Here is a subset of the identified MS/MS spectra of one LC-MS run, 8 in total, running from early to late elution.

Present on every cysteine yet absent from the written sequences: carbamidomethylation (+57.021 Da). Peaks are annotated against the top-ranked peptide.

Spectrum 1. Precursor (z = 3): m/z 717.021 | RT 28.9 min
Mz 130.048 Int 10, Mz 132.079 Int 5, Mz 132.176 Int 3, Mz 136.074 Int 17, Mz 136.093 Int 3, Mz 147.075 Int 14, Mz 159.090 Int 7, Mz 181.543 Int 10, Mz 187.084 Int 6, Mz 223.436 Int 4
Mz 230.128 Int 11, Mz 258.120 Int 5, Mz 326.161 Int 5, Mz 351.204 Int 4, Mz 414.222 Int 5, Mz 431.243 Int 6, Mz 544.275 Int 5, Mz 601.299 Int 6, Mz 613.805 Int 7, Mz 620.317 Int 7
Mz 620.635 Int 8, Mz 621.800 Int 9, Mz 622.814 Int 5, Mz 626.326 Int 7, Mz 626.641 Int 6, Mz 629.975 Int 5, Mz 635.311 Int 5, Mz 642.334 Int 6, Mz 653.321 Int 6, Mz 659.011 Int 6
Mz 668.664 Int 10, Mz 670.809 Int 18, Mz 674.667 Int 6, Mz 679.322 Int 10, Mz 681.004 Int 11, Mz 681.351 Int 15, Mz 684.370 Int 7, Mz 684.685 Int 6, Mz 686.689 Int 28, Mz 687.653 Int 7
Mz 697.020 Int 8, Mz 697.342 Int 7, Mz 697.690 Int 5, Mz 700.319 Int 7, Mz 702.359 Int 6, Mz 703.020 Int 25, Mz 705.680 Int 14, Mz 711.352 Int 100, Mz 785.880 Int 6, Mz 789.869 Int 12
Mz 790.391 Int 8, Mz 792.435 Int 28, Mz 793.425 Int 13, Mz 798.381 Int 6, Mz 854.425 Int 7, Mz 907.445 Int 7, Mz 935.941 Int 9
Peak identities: [(130.048, "y1-NH3"), (136.074, "imm. Y"), (147.075, "y1"), (159.090, "imm. W"), (230.128, "a2"), (258.120, "b2"), (414.222, "b3"), (621.800, "b9^2"), (653.321, "y10^2"), (670.809, "b10-NH3^2"), (679.322, "b10^2"), (684.370, "b5"), (711.352, "p-NH3^3"), (792.435, "y6"), (798.381, "b12-NH3^2"), (907.445, "y7")]
First choice: AWRNRCQNRDVRQYVQ
Match confidence: strong, 90%
Theoretical neutral mass: 2148.0508 Da

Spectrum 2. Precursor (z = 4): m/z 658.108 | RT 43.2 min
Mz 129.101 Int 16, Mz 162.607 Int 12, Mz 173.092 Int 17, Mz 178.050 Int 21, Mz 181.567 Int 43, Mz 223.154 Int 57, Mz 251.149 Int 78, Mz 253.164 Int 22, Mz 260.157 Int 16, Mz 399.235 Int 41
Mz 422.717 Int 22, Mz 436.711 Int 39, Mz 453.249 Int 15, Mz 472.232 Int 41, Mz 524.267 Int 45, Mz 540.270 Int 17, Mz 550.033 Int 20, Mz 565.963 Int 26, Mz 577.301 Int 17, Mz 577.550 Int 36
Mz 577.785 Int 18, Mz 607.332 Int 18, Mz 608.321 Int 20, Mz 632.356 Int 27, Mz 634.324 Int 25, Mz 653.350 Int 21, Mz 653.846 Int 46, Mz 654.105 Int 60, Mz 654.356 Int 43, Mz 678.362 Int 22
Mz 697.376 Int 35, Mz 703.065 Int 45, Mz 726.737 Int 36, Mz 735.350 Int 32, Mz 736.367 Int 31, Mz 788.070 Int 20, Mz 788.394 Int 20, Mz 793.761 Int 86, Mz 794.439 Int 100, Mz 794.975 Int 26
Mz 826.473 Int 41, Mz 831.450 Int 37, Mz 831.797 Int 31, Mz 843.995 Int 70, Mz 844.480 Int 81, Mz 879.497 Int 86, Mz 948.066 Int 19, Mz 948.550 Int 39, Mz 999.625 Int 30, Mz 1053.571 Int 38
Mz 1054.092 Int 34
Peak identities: [(223.154, "a2"), (251.149, "b2"), (399.235, "int(ERL)"), (436.711, "b8^2"), (472.232, "b9^2"), (524.267, "b5"), (632.356, "y16^3"), (653.846, "p-NH3^4"), (735.350, "b7"), (793.761, "y21^3"), (794.439, "y13^2"), (831.450, "y22^3"), (843.995, "y14^2"), (879.497, "y15^2"), (999.625, "y8"), (1053.571, "y18^2")]
First choice: HLAMAPNHAVVSRMDKVERLKQV
Match confidence: strong, 90%
Theoretical neutral mass: 2628.4105 Da

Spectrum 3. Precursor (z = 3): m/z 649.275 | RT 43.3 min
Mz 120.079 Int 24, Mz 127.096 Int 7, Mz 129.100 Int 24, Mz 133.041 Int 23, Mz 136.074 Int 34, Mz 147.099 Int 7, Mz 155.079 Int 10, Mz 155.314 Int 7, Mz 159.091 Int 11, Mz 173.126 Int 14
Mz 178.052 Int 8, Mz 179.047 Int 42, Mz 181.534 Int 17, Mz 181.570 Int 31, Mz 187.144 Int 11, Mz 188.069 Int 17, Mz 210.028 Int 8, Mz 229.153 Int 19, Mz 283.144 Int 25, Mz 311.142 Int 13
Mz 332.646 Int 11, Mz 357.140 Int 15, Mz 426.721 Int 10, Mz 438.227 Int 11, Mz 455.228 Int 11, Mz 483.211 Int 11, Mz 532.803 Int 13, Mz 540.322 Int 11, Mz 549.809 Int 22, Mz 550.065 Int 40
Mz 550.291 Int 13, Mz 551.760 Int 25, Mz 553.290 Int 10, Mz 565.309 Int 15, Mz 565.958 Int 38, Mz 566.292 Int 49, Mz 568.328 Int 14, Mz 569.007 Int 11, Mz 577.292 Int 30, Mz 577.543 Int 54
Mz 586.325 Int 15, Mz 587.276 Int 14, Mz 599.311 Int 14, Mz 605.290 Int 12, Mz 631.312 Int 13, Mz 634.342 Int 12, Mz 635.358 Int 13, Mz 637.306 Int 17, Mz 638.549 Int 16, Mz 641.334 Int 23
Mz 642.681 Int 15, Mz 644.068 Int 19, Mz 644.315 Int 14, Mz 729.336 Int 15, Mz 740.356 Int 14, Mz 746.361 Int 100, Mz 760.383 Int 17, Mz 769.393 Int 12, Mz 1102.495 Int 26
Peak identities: [(120.079, "imm. F"), (136.074, "imm. Y"), (179.047, "y1"), (283.144, "a2"), (311.142, "b2"), (357.140, "int(PGSD)"), (551.760, "y10^2"), (587.276, "y11^2"), (631.312, "y5-H2O"), (729.336, "y6-NH3"), (746.361, "y6"), (1102.495, "y10")]
First choice: YFSQSCAPGSDPRSNLC
Match confidence: strong, 90%
Theoretical neutral mass: 1944.8094 Da

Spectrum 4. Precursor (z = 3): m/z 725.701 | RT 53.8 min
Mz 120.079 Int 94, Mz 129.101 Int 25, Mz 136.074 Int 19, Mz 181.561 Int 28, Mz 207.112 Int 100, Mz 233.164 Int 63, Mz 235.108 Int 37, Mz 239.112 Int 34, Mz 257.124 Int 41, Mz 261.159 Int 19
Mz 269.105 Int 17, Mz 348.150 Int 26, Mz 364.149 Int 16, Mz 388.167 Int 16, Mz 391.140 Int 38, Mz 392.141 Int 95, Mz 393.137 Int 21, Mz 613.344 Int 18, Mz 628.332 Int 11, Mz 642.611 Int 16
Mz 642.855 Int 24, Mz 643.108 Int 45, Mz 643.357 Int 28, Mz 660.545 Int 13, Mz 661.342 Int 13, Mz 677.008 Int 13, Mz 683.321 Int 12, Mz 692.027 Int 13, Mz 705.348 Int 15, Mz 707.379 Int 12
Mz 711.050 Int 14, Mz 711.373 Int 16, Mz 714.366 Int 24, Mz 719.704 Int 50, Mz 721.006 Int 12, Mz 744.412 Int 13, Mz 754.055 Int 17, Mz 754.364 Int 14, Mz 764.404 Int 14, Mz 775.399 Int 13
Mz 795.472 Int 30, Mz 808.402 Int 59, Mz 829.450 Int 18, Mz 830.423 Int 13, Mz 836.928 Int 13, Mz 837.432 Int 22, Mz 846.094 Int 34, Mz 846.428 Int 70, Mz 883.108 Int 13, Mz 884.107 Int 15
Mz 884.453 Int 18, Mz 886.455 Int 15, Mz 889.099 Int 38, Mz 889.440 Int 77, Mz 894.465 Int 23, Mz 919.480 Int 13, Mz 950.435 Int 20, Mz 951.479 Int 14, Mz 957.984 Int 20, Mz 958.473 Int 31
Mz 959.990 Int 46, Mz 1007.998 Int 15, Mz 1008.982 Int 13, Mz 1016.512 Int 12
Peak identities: [(120.079, "imm. F"), (233.164, "a2"), (239.112, "y2-H2O"), (257.124, "y2"), (261.159, "b2"), (388.167, "y3"), (613.344, "b10^2"), (719.704, "p-H2O^3"), (836.928, "y14^2"), (837.432, "y14^2 13C"), (894.465, "b15^2"), (950.435, "y8"), (951.479, "b16-NH3^2"), (957.984, "y16^2"), (959.990, "b16^2")]
First choice: FLNQSHRTLKNFGLMMHT
Match confidence: strong, 90%
Theoretical neutral mass: 2174.0877 Da

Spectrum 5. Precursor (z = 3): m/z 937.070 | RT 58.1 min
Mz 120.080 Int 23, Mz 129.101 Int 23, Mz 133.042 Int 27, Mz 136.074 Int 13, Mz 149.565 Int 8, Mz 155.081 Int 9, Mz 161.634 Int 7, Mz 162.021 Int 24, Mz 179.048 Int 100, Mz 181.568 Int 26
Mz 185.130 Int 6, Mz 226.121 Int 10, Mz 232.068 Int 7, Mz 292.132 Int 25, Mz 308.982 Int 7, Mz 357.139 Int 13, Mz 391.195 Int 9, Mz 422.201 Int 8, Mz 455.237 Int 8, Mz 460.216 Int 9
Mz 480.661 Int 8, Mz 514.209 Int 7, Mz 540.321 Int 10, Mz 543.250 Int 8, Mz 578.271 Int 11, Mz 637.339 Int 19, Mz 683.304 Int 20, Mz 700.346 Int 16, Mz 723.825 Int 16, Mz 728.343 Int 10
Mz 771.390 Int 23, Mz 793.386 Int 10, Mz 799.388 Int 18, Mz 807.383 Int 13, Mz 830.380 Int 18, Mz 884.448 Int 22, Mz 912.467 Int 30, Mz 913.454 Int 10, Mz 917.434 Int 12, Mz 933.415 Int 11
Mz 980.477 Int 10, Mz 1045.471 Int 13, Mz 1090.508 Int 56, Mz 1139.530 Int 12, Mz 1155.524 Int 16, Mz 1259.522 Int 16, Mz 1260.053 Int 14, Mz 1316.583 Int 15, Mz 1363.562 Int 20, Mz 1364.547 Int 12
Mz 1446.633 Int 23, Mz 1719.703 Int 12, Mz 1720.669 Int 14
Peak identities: [(120.080, "imm. F"), (133.042, "imm. C(cam)"), (136.074, "imm. Y"), (155.081, "int(PG)"), (179.048, "y1"), (185.130, "int(AL)"), (292.132, "y2"), (357.139, "int(PGSD)"), (391.195, "b3"), (455.237, "int(PRSN)"), (683.304, "b5"), (723.825, "y13^2"), (830.380, "b6"), (1045.471, "b8"), (1090.508, "y9"), (1259.522, "b22^2"), (1363.562, "b11"), (1446.633, "y13"), (1719.703, "b15")]
First choice: KFDEYFSQSCAPGSDPRSNLCALC
Match confidence: strong, 90%
Theoretical neutral mass: 2808.1942 Da

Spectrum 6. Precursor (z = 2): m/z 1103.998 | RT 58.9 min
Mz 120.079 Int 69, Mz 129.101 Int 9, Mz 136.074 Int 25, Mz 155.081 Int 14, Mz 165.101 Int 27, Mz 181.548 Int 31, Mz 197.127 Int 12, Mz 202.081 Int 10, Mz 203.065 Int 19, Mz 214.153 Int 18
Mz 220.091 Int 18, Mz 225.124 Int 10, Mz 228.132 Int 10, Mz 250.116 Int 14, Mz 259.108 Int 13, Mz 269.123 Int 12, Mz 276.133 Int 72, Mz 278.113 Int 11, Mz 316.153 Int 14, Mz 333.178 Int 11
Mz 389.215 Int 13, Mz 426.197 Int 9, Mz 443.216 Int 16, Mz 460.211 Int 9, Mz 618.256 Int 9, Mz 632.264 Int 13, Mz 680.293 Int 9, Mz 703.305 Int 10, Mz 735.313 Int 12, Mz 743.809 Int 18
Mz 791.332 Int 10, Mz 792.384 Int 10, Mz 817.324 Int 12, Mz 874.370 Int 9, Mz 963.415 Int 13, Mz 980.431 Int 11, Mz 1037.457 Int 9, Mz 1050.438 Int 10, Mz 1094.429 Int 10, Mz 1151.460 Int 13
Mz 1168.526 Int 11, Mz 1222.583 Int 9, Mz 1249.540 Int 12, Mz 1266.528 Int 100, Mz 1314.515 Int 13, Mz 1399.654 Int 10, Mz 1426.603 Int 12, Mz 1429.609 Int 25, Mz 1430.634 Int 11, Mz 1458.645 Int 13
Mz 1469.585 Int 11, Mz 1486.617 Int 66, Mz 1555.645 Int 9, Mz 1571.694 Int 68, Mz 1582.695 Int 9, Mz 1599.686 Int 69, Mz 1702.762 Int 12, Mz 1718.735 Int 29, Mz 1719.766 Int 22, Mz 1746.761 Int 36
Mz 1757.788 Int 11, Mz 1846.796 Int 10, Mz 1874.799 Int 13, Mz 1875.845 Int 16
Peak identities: [(120.079, "imm. F"), (136.074, "imm. Y"), (155.081, "b2-H2O"), (202.081, "y2-H2O"), (203.065, "y2-NH3"), (220.091, "y2"), (228.132, "int(IN)"), (250.116, "int(NY-CO)"), (269.123, "b3-H2O"), (276.133, "int(FQ)"), (278.113, "int(NY)"), (316.153, "y3-NH3"), (333.178, "y3"), (389.215, "int(IFQ)"), (443.216, "y4-H2O"), (460.211, "int(DRST)"), (618.256, "b6-NH3"), (735.313, "b14-NH3^2"), (743.809, "b14^2"), (791.332, "b15-H2O^2"), (963.415, "b9"), (1050.438, "b10"), (1266.528, "b12"), (1429.609, "b13"), (1469.585, "b14-NH3"), (1486.617, "b14"), (1571.694, "a15"), (1582.695, "b15-NH3"), (1599.686, "b15"), (1746.761, "b16"), (1757.788, "y16"), (1874.799, "b17")]
First choice: ATNYNAGDRSTDYGIFQINS
Match confidence: strong, 90%
Theoretical neutral mass: 2205.9927 Da

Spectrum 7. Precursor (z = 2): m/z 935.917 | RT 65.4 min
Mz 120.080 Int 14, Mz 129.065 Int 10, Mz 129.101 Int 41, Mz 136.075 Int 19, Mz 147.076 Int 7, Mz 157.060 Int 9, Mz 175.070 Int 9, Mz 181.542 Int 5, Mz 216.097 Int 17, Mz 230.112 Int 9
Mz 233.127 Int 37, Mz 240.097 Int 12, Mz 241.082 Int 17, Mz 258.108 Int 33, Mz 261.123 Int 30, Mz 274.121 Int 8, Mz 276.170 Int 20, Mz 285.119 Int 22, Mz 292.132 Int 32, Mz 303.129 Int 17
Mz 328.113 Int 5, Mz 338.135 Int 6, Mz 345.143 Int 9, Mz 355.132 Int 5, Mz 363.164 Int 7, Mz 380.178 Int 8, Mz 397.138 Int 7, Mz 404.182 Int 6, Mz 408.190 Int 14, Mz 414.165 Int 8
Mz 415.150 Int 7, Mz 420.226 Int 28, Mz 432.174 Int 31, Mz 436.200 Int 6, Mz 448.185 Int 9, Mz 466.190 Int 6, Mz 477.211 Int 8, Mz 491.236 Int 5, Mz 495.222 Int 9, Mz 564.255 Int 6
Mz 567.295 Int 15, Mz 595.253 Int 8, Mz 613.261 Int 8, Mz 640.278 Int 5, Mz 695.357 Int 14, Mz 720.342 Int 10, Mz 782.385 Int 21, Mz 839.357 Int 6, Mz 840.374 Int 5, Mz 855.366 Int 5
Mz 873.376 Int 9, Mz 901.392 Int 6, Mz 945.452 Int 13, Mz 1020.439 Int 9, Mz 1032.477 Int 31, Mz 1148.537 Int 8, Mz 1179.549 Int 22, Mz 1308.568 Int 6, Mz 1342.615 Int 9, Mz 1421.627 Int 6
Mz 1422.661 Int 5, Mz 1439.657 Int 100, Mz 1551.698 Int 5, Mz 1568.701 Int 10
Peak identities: [(120.080, "imm. F"), (129.065, "int(GA)"), (136.075, "imm. Y"), (147.076, "a2"), (157.060, "b2-H2O"), (175.070, "b2"), (216.097, "int(SQ)"), (230.112, "int(QE-CO)"), (233.127, "int(PY-CO)"), (240.097, "int(QE-H2O)"), (258.108, "int(QE)"), (261.123, "int(PY)"), (274.121, "y2-H2O"), (276.170, "int(FK)"), (285.119, "b3-H2O"), (292.132, "y2"), (303.129, "b3"), (338.135, "int(SYS)"), (345.143, "int(SQE)"), (363.164, "int(SGAF)"), (408.190, "int(PYF)"), (414.165, "b4-H2O"), (415.150, "b4-NH3"), (420.226, "y3"), (432.174, "b4"), (436.200, "int(FKC)"), (495.222, "int(PYFS)"), (567.295, "y4"), (695.357, "y6"), (720.342, "y12^2"), (782.385, "y7"), (839.357, "b7"), (840.374, "y14-NH3^2"), (945.452, "y8"), (1032.477, "y9"), (1179.549, "y10"), (1342.615, "y11"), (1422.661, "y12-NH3"), (1439.657, "y12"), (1551.698, "y13-NH3"), (1568.701, "y13")]
First choice: SSQEPYFSYSGAFKCL
Match confidence: very strong, 99%
Theoretical neutral mass: 1869.8244 Da

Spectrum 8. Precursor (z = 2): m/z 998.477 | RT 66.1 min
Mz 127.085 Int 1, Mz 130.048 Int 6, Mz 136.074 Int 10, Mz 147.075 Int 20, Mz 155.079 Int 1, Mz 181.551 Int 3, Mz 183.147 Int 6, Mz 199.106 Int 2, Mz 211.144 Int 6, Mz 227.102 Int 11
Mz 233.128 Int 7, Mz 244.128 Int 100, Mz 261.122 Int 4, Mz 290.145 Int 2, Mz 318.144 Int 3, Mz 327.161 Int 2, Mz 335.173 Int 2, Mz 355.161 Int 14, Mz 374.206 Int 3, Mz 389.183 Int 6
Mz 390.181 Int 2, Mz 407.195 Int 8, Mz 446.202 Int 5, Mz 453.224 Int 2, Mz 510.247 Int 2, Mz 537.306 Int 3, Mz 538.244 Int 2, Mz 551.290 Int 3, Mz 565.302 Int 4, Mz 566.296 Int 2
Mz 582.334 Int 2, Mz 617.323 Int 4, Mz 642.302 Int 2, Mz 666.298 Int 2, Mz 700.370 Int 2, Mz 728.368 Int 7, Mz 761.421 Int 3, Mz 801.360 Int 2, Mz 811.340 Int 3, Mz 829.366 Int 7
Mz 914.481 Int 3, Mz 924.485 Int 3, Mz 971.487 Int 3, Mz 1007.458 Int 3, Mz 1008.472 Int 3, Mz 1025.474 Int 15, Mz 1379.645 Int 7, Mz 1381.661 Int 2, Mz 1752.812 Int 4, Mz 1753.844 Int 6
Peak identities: [(130.048, "y1-NH3"), (136.074, "imm. Y"), (147.075, "y1"), (211.144, "int(PL)"), (227.102, "y2-NH3"), (233.128, "int(PY-CO)"), (244.128, "y2"), (261.122, "int(PY)"), (318.144, "int(YGP)"), (355.161, "int(PEQ)"), (374.206, "int(PLY)"), (389.183, "y3-H2O"), (407.195, "y3"), (446.202, "int(GPYQ)"), (565.302, "int(PEQPL)"), (617.323, "y5"), (728.368, "y6-NH3"), (801.360, "a7"), (811.340, "b7-H2O"), (829.366, "b7"), (971.487, "y8"), (1007.458, "b9-H2O"), (1025.474, "b9"), (1379.645, "b12"), (1752.812, "b15")]
First choice: YGYGPYQPVPEQPLYPQ
Match confidence: strong, 90%
Theoretical neutral mass: 1994.9414 Da

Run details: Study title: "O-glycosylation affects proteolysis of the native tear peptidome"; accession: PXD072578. Sample organism: Homo sapiens. Endogenous (native) tear fluid peptides were profiled to characterise circulating O-glycopeptides and how O-glycan proximity affects proteolytic cleavage. Tear fluid from two individual donors and one pooled sample was analysed label-free without enzymatic digestion. Sample conditions: material: tear fluid; extract: endogenous peptides (10 kDa filtrate). The peptides were measured without protease digestion. Spectra were recorded on Orbitrap Eclipse using HCD fragmentation.